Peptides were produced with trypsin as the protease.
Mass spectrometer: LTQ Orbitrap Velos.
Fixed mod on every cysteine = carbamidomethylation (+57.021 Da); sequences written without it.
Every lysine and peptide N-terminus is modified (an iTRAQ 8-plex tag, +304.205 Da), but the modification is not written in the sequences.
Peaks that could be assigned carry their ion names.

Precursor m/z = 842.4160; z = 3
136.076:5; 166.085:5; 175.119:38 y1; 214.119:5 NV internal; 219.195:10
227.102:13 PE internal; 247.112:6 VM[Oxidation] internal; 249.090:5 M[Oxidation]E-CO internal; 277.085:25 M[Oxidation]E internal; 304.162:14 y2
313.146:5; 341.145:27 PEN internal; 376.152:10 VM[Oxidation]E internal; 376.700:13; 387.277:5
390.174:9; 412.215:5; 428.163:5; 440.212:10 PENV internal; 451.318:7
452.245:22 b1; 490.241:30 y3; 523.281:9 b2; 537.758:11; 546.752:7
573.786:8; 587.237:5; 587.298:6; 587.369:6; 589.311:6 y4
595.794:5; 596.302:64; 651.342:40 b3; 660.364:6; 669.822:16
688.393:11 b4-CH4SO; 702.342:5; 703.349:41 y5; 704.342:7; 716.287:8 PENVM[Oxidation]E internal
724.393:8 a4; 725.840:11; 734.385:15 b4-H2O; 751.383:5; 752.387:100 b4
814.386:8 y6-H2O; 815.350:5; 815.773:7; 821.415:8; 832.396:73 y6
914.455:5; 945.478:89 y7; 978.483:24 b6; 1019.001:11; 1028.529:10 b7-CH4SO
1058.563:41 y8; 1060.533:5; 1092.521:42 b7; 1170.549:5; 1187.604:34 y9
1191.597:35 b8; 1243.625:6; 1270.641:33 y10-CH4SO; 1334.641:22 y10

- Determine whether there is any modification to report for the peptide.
  Yes - oxidation on M1 and oxidation on M9.

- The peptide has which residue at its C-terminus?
  Arginine (R).

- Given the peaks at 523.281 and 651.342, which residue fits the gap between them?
  The gap comes to 128.061. The residue that fits is glutamine (Q), residue mass 128.059.

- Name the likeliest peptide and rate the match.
  M[Oxidation]AQTPENVM[Oxidation]ELLENVWER (very strong)

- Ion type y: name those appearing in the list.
  y1, y2, y3, y4, y5, y6, y7, y8, y9 and y10.

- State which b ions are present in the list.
  b1, b2, b3, b4, b6, b7 and b8.

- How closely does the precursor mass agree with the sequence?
  Using the theoretical m/z of 842.4154, one obtains an error of +0.7 ppm.